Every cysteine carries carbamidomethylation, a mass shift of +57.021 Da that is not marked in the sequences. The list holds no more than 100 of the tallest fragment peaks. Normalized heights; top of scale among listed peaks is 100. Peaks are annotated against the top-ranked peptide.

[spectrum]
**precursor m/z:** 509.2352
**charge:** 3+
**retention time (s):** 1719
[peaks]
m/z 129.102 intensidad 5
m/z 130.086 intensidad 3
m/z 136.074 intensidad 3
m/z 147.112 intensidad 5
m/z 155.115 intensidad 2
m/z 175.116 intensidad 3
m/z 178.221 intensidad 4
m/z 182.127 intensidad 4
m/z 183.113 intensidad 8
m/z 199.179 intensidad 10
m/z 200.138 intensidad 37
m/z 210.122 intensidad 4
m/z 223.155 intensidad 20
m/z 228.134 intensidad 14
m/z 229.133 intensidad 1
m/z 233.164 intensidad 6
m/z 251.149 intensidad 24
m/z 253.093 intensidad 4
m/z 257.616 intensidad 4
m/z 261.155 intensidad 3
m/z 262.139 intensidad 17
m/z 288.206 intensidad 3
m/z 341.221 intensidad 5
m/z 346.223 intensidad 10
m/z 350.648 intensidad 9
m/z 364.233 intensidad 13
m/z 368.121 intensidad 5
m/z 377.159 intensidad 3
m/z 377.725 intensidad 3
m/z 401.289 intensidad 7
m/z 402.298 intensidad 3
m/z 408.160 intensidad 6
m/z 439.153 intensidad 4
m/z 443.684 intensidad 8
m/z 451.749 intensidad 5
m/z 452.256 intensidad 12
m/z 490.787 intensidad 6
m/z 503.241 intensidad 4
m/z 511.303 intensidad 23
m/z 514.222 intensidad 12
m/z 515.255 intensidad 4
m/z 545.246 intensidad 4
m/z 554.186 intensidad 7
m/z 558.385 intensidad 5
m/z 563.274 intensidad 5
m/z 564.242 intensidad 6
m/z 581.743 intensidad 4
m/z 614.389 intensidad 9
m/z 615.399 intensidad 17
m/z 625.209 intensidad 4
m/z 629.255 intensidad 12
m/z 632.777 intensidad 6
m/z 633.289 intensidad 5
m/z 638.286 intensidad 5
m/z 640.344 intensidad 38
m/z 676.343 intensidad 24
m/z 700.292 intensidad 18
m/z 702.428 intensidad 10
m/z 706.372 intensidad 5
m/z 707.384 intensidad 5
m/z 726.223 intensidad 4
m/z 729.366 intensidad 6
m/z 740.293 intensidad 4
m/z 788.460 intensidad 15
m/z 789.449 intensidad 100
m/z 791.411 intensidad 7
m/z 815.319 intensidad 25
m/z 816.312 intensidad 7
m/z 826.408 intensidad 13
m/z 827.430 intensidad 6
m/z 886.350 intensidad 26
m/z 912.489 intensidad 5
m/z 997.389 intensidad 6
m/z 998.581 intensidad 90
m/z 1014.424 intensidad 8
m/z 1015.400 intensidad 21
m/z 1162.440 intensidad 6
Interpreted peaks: 147.11 is y1; 262.14 is y2; 514.22 is y4; 257.62 is y4^2+; 629.26 is y5; 700.29 is y6; 350.65 is y6^2+; 815.32 is y7; 408.16 is y7^2+; 886.35 is y8; 443.68 is y8^2+; 1015.40 is y9; 581.74 is y10^2+; 638.29 is y11^2+; 251.15 is b2; 364.23 is b3; 511.30 is b4; 640.34 is b5; 826.41 is b7; 632.78 is b11^2+; 129.10 is y1-H2O; 130.09 is y1-NH3; 997.39 is y9-H2O; 346.22 is b3-H2O; 223.16 is a2; 503.24 is prec-H2O^3+; 368.12 is internal DHD; 439.15 is internal DADH
Rank 1: HLLFEADADHDDK
How sure: 0.99
Chemical formula: C66H96N18O24
Monoisotopic mass: 1524.6845 Da
Matched intensity: 40%
Taxon: Drosophila melanogaster
Residues the ladder does not order: H1-L2, H10-D11

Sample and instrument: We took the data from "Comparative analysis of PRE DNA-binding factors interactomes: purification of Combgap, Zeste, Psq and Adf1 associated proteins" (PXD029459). Sample origin: Drosophila melanogaster. Conditions of this sample: strain: S2 cells; material: nuclear extract; extract: immunoprecipitation eluate. Proteins were cut into peptides with trypsin. Spectrometer: Orbitrap Fusion Lumos.